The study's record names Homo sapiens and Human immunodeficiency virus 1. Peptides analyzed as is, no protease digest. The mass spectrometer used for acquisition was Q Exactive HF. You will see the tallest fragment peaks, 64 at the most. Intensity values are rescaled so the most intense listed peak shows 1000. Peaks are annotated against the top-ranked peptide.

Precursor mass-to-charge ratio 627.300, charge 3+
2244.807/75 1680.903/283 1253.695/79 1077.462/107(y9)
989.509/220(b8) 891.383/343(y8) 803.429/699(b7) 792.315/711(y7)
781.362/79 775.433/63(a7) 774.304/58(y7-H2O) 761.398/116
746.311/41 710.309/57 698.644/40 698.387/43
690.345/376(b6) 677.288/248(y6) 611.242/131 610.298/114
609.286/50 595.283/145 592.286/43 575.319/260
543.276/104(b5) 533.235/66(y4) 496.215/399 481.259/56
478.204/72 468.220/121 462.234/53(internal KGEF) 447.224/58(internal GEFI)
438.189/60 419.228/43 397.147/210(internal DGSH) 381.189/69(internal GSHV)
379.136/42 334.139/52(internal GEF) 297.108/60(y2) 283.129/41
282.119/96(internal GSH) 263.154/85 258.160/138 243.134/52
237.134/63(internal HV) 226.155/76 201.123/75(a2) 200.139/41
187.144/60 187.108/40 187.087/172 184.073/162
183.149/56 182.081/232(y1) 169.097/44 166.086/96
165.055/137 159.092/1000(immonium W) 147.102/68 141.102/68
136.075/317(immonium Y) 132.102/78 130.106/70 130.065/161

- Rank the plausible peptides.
  DLKGEFIWVDGSHVDY (prob. 99%)